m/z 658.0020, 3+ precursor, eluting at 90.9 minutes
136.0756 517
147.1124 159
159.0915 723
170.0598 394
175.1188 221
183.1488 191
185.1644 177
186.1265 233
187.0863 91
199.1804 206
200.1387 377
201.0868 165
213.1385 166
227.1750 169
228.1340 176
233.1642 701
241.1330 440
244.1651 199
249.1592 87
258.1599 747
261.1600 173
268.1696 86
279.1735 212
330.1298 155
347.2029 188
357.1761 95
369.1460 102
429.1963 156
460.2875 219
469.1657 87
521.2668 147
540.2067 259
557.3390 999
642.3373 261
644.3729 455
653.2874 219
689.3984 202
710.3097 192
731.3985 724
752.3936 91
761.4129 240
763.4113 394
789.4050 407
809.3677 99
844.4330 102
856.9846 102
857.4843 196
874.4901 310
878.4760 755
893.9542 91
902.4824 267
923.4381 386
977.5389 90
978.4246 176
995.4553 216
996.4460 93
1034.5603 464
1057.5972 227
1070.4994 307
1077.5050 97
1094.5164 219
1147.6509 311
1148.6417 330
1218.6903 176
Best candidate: WVDDTHALGVFSSPITAR
Probability: 0.99
Mods: none | Formula: C89H134N24O27 | Monoisotopic mass: 1970.9850 Da | Precursor mass error: -0.4 ppm | Explained intensity: 40% | Cleavages seen: 11 of 17 | Protein's organism: Homo sapiens | Precursor neutral mass: 1970.984 Da | Stretches of unproven order: W1-H6, T16-A17
Ion assignments:
imm W	159.0915
y1	175.1188
a2	258.1599
y5^2	279.1735
int VDD	330.1298
y3	347.2029
y4	460.2875
int DDTH	469.1657
y5	557.3390
y6	644.3729
y7	731.3985
y8	878.4760
y9	977.5389
b9	995.4553
y10	1034.5603
b10	1094.5164
y11	1147.6509
y12	1218.6903

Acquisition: The sample is from Homo sapiens. The sample: material: cultured cells; fraction: HILIC fraction 12. For digestion, trypsin was used. Fragmentation = HCD.